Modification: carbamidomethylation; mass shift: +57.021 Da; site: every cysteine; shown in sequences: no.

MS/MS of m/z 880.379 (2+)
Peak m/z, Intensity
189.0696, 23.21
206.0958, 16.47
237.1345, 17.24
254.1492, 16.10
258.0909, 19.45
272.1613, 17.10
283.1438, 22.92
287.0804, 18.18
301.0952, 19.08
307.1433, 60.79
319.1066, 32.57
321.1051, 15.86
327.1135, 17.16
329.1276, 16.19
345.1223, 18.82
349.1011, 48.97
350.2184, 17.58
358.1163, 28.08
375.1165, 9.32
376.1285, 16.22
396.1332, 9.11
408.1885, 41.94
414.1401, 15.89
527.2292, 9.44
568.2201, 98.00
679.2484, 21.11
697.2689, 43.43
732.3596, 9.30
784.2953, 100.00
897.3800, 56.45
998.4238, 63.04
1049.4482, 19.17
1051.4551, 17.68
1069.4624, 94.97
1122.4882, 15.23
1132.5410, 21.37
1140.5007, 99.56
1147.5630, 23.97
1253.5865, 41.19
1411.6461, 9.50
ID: MGCSALAATLSECTCK - 0.99
Modifications: only the fixed ones
Residues whose order the peaks leave open: M1-G2, S4-A5, C15-K16
Explained peaks: 189.0696 (b(2)) | 254.1492 (internal-SAL-H2O) | 272.1613 (internal-SAL) | 301.0952 (internal-CSA-H2O) | 307.1433 (y(2)) | 319.1066 (internal-CSA) | 321.1051 (a(3)) | 349.1011 (b(3)) | 376.1285 (internal-GCSA) | 408.1885 (y(3)) | 568.2201 (y(4)) | 679.2484 (y(5)-H2O) | 697.2689 (y(5)) | 784.2953 (y(6)) | 897.3800 (y(7)) | 998.4238 (y(8)) | 1051.4551 (y(9)-H2O) | 1069.4624 (y(9)) | 1122.4882 (y(10)-H2O) | 1140.5007 (y(10)) | 1253.5865 (y(11)) | 1411.6461 (y(13))

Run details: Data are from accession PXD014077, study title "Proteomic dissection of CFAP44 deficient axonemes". Sample organism: Leishmania mexicana MHOM/GT/2001/U1103. Recorded for this sample: strain: MHOM/GT/2001/U1103 Cas9 T7; material: flagellar skeletons (axonemes) of promastigotes; genotype: parental (Cas9 T7); extract: detergent- and salt-insoluble flagellar skeleton fraction. Proteolytic enzyme: trypsin. Mass spectrometer: Q Exactive. Fragmentation method: HCD.